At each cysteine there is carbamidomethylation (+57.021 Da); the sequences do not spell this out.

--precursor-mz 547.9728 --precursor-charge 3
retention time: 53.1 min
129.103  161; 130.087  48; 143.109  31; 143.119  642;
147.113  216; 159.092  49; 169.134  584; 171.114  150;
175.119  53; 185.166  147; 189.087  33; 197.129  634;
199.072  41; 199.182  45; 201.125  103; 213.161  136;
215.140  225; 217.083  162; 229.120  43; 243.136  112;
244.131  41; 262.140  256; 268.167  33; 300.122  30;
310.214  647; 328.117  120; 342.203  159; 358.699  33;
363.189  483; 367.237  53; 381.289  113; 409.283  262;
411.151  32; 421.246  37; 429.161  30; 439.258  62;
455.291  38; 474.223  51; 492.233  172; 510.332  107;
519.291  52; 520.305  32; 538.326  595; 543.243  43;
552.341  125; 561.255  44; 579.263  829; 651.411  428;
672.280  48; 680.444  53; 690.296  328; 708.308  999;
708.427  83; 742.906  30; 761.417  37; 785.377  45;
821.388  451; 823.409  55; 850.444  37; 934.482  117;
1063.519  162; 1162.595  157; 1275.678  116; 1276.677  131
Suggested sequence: GLPVLVELLQ[+0.9840]SETDK, 0.99
Mods: deamidation on Q10; Error: +5.7 ppm; Explained intensity: 89%; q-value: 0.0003; Protein: Splicing regulator ARVCF (ARVCF, O00192); Taxon: Homo sapiens
Fragment ions:
m/z 129.10: y1-H2O
m/z 130.09: y1-NH3
m/z 143.12: a2
m/z 147.11: y1
m/z 169.13: internal PV-CO
m/z 171.11: b2
m/z 185.17: internal VL-CO
m/z 189.09: internal Q[+0.9840]S-CO
m/z 197.13: internal PV
m/z 199.07: internal Q[+0.9840]S-H2O
m/z 201.13: internal VE-CO
m/z 213.16: internal VL
m/z 215.14: internal EL-CO
m/z 217.08: internal Q[+0.9840]S
m/z 229.12: internal VE
m/z 243.14: internal EL
m/z 244.13: y2-H2O
m/z 262.14: y2
m/z 268.17: b3
m/z 310.21: internal LPV
m/z 342.20: internal LVE
m/z 363.19: y3
m/z 367.24: b4
m/z 409.28: internal PVLV
m/z 455.29: internal LVEL
m/z 474.22: y4-H2O
m/z 492.23: y4
m/z 538.33: internal PVLVE
m/z 561.26: y5-H2O
m/z 579.26: y5
m/z 651.41: internal PVLVEL
m/z 690.30: y6-H2O
m/z 708.31: y6
m/z 708.43: b7
m/z 821.39: y7
m/z 934.48: y8
m/z 1063.52: y9
m/z 1162.60: y10
m/z 1275.68: y11
m/z 1276.68: y11 13C

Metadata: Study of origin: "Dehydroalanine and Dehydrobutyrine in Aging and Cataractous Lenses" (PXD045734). This one is from Homo sapiens. The study quantifies dehydroalanine and dehydrobutyrine modifications on human lens proteins as a function of donor age and age-related nuclear cataract. Lenses from donors of different age groups, with or without cataract, were dissected into regions and fractionated by solubility before label-free proteomics. The proteins had been digested by trypsin. Setup: Q Exactive, HCD.